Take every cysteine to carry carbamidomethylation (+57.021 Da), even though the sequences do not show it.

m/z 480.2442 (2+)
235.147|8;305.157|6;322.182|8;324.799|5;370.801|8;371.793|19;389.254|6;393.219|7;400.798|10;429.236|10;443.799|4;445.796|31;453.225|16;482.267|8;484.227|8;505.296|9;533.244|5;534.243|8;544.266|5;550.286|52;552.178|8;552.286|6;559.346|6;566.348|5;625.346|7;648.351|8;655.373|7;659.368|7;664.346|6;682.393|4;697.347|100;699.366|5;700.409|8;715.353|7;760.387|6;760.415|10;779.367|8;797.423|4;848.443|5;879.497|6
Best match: YVFPMFR, probability 0.95
Modifications: none | Error: +0.4 ppm | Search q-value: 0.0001 | Taxon: Caulobacter vibrioides | Measured neutral mass: 958.474 Da | Specificity: one end was not made by the enzyme | Order not shown by the fragments: Y1-V2, F6-R7
Interpreted peaks: 235.15 a2, 305.16 y2-NH3, 322.18 y2, 453.23 y3, 533.24 y4-NH3, 550.29 y4, 697.35 y5

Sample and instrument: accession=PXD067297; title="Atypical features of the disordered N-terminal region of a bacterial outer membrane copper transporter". Organism of origin: Caulobacter vibrioides NA1000. Conditions of this sample: strain: NA1000; medium: PYE. The peptides come from proteins digested with trypsin. Instrument: timsTOF Pro.